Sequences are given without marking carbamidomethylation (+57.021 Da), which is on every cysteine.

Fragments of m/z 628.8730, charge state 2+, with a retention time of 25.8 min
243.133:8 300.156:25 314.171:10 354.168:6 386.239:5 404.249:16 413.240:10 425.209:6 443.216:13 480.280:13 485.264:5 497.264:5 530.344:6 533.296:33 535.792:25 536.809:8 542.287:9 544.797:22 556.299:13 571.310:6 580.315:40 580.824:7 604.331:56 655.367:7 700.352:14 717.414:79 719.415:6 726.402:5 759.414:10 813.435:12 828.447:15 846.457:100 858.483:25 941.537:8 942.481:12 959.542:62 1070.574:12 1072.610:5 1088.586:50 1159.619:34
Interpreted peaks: y4+ at 530.34, y9++ at 536.81, y6+ at 759.41, y7+ at 858.48, y9+ at 1072.61
Rank 1: IATIVNDNRIK
Certainty: fairly high, 85%
Could also be: something unlisted [very low, 15%]
Modified residues: none
Formula: C54H97N17O17
Mass error: +5.3 ppm
Explained intensity: 7%
Measured neutral mass: 1255.731 Da
Residues the ladder does not order: I1-A2, T3-I4, N6-D7, N8-K11
Probably mixed in: VAELELAEKEK, charge 2, m/z 629.85; its peaks: b3+ at 300.16, y3+ at 404.25, b4+ at 413.24, y4+ at 533.30, b5+ at 542.29, y5+ at 604.33, b6+ at 655.37, y6+ at 717.41, b7+ at 726.40, y7+ at 846.46, y8+ at 959.54, y9+ at 1088.59, y10+ at 1159.62

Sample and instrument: In terms of species, the sample is from Adineta vaga. Bdelloid rotifer Adineta vaga was exposed to X-ray radiation and its soluble proteome was compared with non-irradiated animals at several times after irradiation. The aim was to find proteins induced by ionizing radiation, such as a horizontally acquired DNA ligase. Sample conditions: material: whole animal soluble protein extract. Enzyme: trypsin. These spectra were measured on timsTOF Pro.